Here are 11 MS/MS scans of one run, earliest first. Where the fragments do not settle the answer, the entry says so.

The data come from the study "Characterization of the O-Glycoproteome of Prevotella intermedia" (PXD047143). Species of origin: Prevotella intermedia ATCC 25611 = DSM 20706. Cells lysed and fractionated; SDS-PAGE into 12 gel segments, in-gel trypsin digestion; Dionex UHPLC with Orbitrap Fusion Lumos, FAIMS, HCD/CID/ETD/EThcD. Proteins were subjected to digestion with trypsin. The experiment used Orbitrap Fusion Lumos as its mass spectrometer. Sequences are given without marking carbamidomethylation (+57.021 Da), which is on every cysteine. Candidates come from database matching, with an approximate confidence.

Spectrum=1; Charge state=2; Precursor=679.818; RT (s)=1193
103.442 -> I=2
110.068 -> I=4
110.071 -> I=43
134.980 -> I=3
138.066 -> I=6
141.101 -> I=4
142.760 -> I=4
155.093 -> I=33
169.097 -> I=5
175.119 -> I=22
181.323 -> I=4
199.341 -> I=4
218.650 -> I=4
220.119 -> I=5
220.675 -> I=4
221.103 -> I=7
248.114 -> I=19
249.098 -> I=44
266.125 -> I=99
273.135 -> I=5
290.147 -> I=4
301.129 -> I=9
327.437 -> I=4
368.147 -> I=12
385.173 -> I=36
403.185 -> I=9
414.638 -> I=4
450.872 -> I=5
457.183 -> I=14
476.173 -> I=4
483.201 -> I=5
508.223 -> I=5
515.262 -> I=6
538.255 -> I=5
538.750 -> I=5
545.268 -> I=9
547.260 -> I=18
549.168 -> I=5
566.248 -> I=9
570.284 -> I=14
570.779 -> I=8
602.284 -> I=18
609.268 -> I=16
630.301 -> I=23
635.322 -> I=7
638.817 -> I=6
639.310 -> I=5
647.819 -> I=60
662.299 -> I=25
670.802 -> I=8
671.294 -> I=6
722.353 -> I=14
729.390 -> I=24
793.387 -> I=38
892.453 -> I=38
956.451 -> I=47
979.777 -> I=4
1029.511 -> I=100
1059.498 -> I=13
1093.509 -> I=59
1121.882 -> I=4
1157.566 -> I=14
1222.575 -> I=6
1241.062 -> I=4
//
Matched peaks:
  175.119 y(1)
  290.147 y(2)
  508.223 y(4)
  609.268 y(5)
  722.353 y(6)
  793.387 y(7)
  956.451 y(8)
  1093.509 y(9)
  547.260 y(9)++
  266.125 b(2)
  403.185 b(3)
  566.248 b(4)
  545.268 y(5)-CH4SO
  729.390 y(7)-CH4SO
  892.453 y(8)-CH4SO
  1029.511 y(9)-CH4SO
  515.262 y(9)-CH4SO++
  538.255 y(9)-H2O++
  538.750 y(9)-NH3++
  1157.566 y(10)-CH4SO
  602.284 y(10)-H2O++
  248.114 b(2)-H2O
  249.098 b(2)-NH3
  385.173 b(3)-H2O
  647.819 prec-CH4SO++
  273.135 int HY-CO
  301.129 int HY
  110.071 imm. H
Candidate peptides: {"HQHYAITAM[+15.9949]DR": "almost certain"}
Stretches of unproven order: H1-Q2, A8-M9

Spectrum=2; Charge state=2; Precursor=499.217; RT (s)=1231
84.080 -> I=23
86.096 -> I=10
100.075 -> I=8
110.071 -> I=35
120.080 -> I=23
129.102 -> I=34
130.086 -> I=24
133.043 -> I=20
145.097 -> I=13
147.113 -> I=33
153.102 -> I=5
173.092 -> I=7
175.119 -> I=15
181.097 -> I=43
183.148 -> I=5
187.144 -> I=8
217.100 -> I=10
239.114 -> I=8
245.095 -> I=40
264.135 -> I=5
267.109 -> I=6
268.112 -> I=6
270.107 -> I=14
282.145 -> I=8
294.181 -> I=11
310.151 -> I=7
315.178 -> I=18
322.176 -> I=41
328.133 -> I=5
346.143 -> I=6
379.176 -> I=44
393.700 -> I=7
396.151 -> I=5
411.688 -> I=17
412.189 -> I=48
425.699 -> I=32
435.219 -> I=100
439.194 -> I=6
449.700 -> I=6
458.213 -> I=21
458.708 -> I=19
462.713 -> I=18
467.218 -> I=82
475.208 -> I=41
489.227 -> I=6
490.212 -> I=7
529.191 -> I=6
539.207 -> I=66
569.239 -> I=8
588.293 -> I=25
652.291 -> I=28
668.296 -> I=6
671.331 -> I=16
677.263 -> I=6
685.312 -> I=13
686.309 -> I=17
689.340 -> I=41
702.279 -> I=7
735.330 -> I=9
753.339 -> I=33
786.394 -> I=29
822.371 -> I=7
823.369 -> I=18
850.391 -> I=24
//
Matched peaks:
  175.119 y(1)
  379.176 y(3)
  539.207 y(4)
  270.107 y(4)++
  652.291 y(5)
  753.339 y(6)
  850.391 y(7)
  425.699 y(7)++
  245.095 b(2)
  346.143 b(3)
  315.178 y(3)-CH4SO
  475.208 y(4)-CH4SO
  588.293 y(5)-CH4SO
  689.340 y(6)-CH4SO
  735.330 y(6)-H2O
  786.394 y(7)-CH4SO
  393.700 y(7)-CH4SO++
  181.097 b(2)-CH4SO
  282.145 b(3)-CH4SO
  328.133 b(3)-H2O
  217.100 a(2)
  467.218 prec-CH4SO++
  490.212 prec-H2O++
  86.096 imm. L/I
  133.043 imm. C(cam)
Candidate peptides: {"M[+15.9949]PTLCGM[+15.9949]R": "almost certain"}
Stretches of unproven order: G6-M7

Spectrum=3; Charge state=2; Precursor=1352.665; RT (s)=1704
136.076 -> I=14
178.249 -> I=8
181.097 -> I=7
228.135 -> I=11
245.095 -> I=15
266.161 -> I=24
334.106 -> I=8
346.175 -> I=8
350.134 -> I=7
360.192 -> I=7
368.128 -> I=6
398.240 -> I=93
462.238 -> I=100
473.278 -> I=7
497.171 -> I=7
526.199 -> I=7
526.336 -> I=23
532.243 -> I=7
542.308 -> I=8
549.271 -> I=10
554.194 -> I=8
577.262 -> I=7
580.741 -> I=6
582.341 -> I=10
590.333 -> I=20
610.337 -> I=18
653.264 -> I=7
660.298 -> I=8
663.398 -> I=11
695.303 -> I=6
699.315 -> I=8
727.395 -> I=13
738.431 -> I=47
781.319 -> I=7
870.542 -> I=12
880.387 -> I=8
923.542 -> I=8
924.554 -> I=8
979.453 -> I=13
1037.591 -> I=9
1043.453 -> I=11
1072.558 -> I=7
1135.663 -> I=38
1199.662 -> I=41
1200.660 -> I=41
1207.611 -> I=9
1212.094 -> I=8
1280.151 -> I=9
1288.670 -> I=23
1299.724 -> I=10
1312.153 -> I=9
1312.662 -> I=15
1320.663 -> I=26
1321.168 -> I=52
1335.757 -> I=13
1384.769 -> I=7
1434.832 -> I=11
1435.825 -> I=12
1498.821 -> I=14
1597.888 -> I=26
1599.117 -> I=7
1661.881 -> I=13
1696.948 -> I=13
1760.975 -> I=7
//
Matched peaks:
  462.238 y(4)
  590.333 y(5)
  727.395 y(6)
  1199.662 y(10)
  1384.769 y(12)
  1498.821 y(13)
  1661.881 y(14)
  228.135 b(3)
  577.262 b(6)
  781.319 b(8)
  1043.453 b(10)
  398.240 y(4)-CH4SO
  526.336 y(5)-CH4SO
  663.398 y(6)-CH4SO
  1135.663 y(10)-CH4SO
  1434.832 y(13)-CH4SO
  1597.888 y(14)-CH4SO
  1696.948 y(15)-CH4SO
  660.298 b(7)-CH4SO
  880.387 b(9)-CH4SO
  979.453 b(10)-CH4SO
  549.271 a(6)
  1320.663 prec-CH4SO++
  334.106 int GEM[+15.9949]
  350.134 int YGE
  360.192 int PVY
  368.128 int M[+15.9949]GY
  473.278 int PVYL
  497.171 int YGEM[+15.9949]
  542.308 int YLHK
  610.337 int PVYLH
  738.431 int PVYLHK
  136.076 imm. Y
  1200.660 y(10) M+1
  1321.168 prec-CH4SO++ M+1
  1435.825 y(13)-CH4SO M+1
Candidate peptides: {"GGIYGEM[+15.9949]GYVYNGKPVYLHKPM[+15.9949]AK": "about even", "GGLYGEM[+15.9949]GYVYNGKPVYLHKPM[+15.9949]AK": "about even"}
The sequence fits with Ile and with Leu.

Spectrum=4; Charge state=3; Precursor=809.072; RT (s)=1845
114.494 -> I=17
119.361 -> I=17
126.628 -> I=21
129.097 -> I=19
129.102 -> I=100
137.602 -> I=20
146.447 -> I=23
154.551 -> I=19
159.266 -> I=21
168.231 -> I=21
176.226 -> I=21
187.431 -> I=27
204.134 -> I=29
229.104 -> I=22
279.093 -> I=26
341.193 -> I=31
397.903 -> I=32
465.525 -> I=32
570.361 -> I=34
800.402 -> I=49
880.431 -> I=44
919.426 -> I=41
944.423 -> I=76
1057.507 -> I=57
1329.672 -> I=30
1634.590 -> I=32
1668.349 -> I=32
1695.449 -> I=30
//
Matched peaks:
  204.134 y(2)
  341.193 y(3)
  944.423 y(8)
  1057.507 y(9)
  570.361 b(5)
  129.102 y(1)-H2O
  880.431 y(8)-CH4SO
  919.426 y(17)-H2O++
Candidate peptides: {"LKNTIEPDADGTIINNVM[+15.9949]EHGK": "about even"}

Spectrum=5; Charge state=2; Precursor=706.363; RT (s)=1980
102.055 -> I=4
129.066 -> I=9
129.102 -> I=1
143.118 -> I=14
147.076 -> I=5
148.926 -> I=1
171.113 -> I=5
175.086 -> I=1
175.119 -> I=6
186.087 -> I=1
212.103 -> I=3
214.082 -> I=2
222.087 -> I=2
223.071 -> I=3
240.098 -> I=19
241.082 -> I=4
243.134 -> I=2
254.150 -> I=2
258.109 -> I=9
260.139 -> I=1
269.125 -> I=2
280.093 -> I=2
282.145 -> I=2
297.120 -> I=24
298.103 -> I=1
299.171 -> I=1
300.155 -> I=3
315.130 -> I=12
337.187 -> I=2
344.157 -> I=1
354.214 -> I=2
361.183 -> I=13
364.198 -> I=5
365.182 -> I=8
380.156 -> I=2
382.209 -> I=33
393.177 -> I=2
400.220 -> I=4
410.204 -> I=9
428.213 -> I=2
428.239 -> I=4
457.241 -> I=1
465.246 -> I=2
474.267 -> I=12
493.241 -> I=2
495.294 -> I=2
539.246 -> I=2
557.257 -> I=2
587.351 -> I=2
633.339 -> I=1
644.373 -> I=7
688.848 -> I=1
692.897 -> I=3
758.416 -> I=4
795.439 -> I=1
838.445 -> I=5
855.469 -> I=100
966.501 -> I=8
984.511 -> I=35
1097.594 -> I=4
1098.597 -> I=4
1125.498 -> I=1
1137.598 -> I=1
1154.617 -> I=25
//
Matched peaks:
  175.119 y(1)
  361.183 y(3)
  474.267 y(4)
  587.351 y(5)
  644.373 y(6)
  758.416 y(7)
  855.469 y(8)
  428.239 y(8)++
  984.511 y(9)
  1097.594 y(10)
  1154.617 y(11)
  258.109 b(2)
  315.130 b(3)
  428.213 b(4)
  557.257 b(5)
  344.157 y(3)-NH3
  457.241 y(4)-NH3
  838.445 y(8)-NH3
  966.501 y(9)-H2O
  1137.598 y(11)-NH3
  240.098 b(2)-H2O
  241.082 b(2)-NH3
  297.120 b(3)-H2O
  298.103 b(3)-NH3
  410.204 b(4)-H2O
  539.246 b(5)-H2O
  102.055 a(1)
  400.220 a(4)
  143.118 int GI-CO
  171.113 int GI
  186.087 int QG
  212.103 int PN
  243.134 int IE
  269.125 int PNG
  282.145 int GIE-H2O
  299.171 int QGI
  300.155 int GIE
  382.209 int PNGI
  495.294 int PNGII
  1098.597 y(10) M+1
Candidate peptides: {"EQGIEPNGIIGER": "almost certain"}
Stretches of unproven order: E1-Q2, G11-E12

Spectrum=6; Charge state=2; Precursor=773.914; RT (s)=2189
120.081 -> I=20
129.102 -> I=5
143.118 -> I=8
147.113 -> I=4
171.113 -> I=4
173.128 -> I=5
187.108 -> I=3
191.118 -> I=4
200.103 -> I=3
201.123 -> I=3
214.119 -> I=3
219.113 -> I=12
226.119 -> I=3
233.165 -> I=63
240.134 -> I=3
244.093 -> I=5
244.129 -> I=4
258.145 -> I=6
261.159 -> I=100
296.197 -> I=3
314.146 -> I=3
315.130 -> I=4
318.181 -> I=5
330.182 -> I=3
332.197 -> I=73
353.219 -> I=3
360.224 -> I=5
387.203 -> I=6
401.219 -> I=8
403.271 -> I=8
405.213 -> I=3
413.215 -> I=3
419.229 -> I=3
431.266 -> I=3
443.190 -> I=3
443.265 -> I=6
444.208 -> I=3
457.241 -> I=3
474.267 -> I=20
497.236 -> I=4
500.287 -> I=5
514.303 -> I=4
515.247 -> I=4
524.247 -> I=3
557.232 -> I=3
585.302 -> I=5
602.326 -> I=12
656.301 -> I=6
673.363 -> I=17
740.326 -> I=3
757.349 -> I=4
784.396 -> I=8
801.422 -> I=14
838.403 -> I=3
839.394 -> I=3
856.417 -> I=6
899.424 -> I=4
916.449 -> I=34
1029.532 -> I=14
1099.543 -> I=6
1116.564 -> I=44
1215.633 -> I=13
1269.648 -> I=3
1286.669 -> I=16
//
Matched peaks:
  147.113 y(1)
  360.224 y(3)
  474.267 y(4)
  602.326 y(5)
  673.363 y(6)
  801.422 y(7)
  401.219 y(7)++
  916.449 y(8)
  1029.532 y(9)
  1116.564 y(10)
  1215.633 y(11)
  261.159 b(2)
  332.197 b(3)
  431.266 b(4)
  1286.669 b(12)
  129.102 y(1)-H2O
  244.129 y(2)-NH3
  457.241 y(4)-NH3
  585.302 y(5)-NH3
  784.396 y(7)-NH3
  899.424 y(8)-NH3
  1099.543 y(10)-NH3
  500.287 b(5)-H2O
  1269.648 b(12)-NH3
  233.165 a(2)
  403.271 a(4)
  143.118 int AV-CO
  171.113 int AV
  173.128 int SI-CO
  187.108 int VS
  191.118 int FA-CO
  200.103 int QA
  201.123 int SI
  214.119 int NV
  219.113 int FA
  240.134 int AVS-H2O
  244.093 int DQ
  258.145 int AVS
  314.146 int AQN
  315.130 int DQA
  318.181 int FAV
  405.213 int FAVS
  413.215 int AQNV
  443.190 int DQAQ
  444.208 int SIDQ
  120.081 imm. F
Candidate peptides: {"IFAVSIDQAQNVNK": "almost certain"}
Stretches of unproven order: I1-F2

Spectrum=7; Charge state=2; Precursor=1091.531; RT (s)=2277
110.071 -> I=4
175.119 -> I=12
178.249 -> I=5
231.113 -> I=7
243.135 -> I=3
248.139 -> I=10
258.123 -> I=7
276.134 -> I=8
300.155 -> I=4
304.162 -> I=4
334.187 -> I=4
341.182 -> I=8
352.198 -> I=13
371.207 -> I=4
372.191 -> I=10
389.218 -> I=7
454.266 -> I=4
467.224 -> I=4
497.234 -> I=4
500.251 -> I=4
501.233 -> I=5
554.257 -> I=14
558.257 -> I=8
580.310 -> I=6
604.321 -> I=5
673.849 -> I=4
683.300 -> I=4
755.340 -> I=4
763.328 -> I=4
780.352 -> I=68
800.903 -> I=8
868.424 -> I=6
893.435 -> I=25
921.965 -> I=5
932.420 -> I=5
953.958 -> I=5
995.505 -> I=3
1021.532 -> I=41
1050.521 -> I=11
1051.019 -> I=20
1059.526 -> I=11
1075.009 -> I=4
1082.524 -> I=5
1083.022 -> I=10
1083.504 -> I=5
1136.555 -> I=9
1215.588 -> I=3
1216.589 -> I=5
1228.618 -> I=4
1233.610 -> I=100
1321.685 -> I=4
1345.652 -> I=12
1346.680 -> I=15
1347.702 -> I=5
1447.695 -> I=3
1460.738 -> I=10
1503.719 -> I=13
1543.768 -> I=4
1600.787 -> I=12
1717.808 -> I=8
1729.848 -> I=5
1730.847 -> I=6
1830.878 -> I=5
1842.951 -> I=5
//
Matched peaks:
  175.119 y(1)
  304.162 y(2)
  467.224 y(3)
  554.257 y(4)
  683.300 y(5)
  780.352 y(6)
  893.435 y(7)
  1021.532 y(8)
  1136.555 y(9)
  1233.610 y(10)
  673.849 y(11)++
  1460.738 y(12)
  953.958 y(16)++
  276.134 b(2)
  389.218 b(3)
  763.328 y(6)-NH3
  1216.589 y(10)-NH3
  1543.768 y(13)-CH4SO
  1600.787 y(14)-CH4SO
  1729.848 y(15)-CH4SO
  921.965 y(16)-CH4SO++
  258.123 b(2)-H2O
  371.207 b(3)-H2O
  372.191 b(3)-NH3
  500.251 b(4)-H2O
  501.233 b(4)-NH3
  558.257 b(5)-NH3
  932.420 b(8)-NH3
  248.139 a(2)
  1059.526 prec-CH4SO++
  1082.524 prec-H2O++
  1083.022 prec-NH3++
  243.135 int LE
  300.155 int LEG
  341.182 int PDK
  454.266 int LPDK
  1730.847 y(15)-CH4SO M+1
Candidate peptides: {"QFLEGM[+15.9949]NLPDKLPESYER": "almost certain"}
Stretches of unproven order: Q1-F2, E4-M6

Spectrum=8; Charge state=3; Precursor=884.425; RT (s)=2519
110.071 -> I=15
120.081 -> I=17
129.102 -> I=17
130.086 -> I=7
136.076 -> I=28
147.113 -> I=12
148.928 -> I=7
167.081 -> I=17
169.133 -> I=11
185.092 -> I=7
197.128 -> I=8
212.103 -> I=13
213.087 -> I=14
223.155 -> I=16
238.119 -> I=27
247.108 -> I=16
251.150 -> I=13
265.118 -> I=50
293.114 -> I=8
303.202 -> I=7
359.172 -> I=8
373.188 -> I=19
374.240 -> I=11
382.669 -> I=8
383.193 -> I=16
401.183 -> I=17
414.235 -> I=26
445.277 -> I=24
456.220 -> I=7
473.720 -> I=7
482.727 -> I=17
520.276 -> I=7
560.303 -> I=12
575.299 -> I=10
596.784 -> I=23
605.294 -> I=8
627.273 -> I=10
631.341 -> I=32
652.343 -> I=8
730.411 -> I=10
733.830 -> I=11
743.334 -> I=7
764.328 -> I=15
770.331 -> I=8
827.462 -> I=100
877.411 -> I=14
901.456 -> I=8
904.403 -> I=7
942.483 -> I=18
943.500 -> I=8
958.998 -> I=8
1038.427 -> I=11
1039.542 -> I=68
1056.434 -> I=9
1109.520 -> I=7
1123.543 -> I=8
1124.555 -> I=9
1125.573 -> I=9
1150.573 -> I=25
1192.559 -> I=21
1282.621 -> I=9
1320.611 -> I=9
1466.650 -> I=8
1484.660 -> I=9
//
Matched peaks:
  147.113 y(1)
  303.202 y(3)
  374.240 y(4)
  445.277 y(5)
  560.303 y(6)
  631.341 y(7)
  730.411 y(8)
  827.462 y(9)
  414.235 y(9)++
  942.483 y(10)
  1039.542 y(11)
  520.276 y(11)++
  1282.621 y(13)
  293.114 b(2)
  1056.434 b(8)
  1484.660 b(12)
  129.102 y(1)-H2O
  130.086 y(1)-NH3
  1150.573 y(12)-NH3
  575.299 y(12)-H2O++
  770.331 b(6)-H2O
  1038.427 b(8)-H2O
  1466.650 b(12)-H2O
  733.830 b(12)-H2O++
  265.118 a(2)
  169.133 int PV-CO
  185.092 int PD-CO
  197.128 int PV
  212.103 int PN
  213.087 int PD
  223.155 int HL-CO
  251.150 int HL
  359.172 int PNF
  383.193 int DPVA
  627.273 int PNFHM
  764.328 int PNFHMH
  110.071 imm. H
  120.081 imm. F
  136.076 imm. Y
Candidate peptides: {"EYPNFHMHLSLDQPDPVADAAGVK": "almost certain"}
Source protein: Na(+)-translocating NADH-quinone reductase subunit F (nqrF, A0A2A6EE71)
Stretches of unproven order: E1-Y2, P3-H8, L9-L11, G22-V23

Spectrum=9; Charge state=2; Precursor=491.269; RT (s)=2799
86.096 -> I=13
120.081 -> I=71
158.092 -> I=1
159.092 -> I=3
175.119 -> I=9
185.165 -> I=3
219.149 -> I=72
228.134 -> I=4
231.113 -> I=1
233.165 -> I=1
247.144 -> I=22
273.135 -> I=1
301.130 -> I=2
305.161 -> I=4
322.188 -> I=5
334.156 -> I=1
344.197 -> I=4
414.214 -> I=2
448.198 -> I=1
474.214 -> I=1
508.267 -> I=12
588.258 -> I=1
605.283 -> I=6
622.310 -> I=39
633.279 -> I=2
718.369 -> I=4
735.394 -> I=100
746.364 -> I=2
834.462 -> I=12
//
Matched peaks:
  175.119 y(1)
  322.188 y(2)
  508.267 y(3)
  622.310 y(4)
  735.394 y(5)
  834.462 y(6)
  247.144 b(2)
  158.092 y(1)-NH3
  305.161 y(2)-NH3
  605.283 y(4)-NH3
  718.369 y(5)-NH3
  219.149 a(2)
  228.134 int IN
  273.135 int NW-CO
  301.130 int NW
  334.156 int WF
  414.214 int INW
  448.198 int NWF
  86.096 imm. L/I
  120.081 imm. F
  159.092 imm. W
Candidate peptides: {"FVINWFR": "almost certain"}
Stretches of unproven order: none

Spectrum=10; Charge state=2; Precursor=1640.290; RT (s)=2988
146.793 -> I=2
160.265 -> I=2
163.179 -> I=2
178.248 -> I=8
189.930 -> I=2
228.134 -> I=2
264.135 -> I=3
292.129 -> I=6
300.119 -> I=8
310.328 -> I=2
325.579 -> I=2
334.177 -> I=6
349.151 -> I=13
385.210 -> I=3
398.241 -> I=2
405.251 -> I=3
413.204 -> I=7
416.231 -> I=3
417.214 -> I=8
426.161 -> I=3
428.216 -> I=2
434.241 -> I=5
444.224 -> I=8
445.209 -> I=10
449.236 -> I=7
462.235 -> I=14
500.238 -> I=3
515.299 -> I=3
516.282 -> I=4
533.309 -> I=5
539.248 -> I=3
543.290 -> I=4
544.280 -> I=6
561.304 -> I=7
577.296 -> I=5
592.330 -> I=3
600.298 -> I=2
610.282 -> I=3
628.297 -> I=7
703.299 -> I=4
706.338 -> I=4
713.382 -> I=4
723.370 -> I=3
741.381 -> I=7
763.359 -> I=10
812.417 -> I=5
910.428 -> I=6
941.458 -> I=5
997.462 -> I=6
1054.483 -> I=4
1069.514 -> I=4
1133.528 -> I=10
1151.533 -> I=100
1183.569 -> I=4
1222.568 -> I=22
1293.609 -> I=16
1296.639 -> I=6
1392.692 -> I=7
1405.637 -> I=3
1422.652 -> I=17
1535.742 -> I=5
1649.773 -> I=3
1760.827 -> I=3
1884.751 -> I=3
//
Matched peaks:
  449.236 y(4)
  577.296 y(5)
  706.338 y(6)
  763.359 y(7)
  910.428 y(8)
  997.462 y(9)
  1054.483 y(10)
  1151.533 y(11)
  1222.568 y(12)
  1293.609 y(13)
  1422.652 y(14)
  1535.742 y(15)
  1649.773 y(16)
  292.129 b(2)
  349.151 b(3)
  462.235 b(4)
  561.304 b(5)
  1133.528 y(11)-H2O
  1405.637 y(14)-NH3
  1760.827 y(17)-NH3
  444.224 b(4)-H2O
  445.209 b(4)-NH3
  543.290 b(5)-H2O
  544.280 b(5)-NH3
  264.135 a(2)
  434.241 a(4)
  533.309 a(5)
  228.134 int NI
  300.119 int PSD
  334.177 int YGL
  385.210 int ALAE
  413.204 int PSDI
  428.216 int NIEA
  500.238 int PSDIS
Candidate peptides: {"QYGLVPSDISGALAEQNIEAAPGSFGEQSNTK via the M+1 peak": "highly likely"}
Stretches of unproven order: Q1-Y2, P6-Q16, S29-K32

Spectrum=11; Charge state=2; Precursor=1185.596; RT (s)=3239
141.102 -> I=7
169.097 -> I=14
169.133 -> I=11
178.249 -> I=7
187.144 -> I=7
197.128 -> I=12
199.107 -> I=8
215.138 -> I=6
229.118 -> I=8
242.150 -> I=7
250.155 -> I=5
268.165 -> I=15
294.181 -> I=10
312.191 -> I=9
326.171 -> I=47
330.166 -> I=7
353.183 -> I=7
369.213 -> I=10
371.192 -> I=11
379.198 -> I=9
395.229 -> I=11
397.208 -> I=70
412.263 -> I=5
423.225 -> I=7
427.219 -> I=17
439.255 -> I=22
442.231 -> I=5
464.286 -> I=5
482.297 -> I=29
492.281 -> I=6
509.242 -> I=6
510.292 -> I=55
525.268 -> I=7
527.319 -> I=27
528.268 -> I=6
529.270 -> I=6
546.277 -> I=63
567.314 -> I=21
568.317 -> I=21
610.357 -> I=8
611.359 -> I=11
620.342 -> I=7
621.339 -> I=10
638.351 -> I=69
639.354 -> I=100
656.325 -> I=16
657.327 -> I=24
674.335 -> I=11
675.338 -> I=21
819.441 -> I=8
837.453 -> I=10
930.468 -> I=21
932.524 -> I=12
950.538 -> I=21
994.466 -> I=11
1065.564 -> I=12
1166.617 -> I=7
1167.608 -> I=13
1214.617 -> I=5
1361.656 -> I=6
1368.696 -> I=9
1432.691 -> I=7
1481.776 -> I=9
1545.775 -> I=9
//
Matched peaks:
  994.466 y(8)
  215.138 b(2)
  930.468 y(8)-CH4SO
  1214.617 y(11)-CH4SO
  1361.656 y(12)-CH4SO
  1432.691 y(13)-CH4SO
  1545.775 y(14)-CH4SO
  197.128 b(2)-H2O
  187.144 a(2)
Candidate peptides: {"TLGVNYILAM[+15.9949]NGLPVFAEEM[+15.9949]R": "about even"}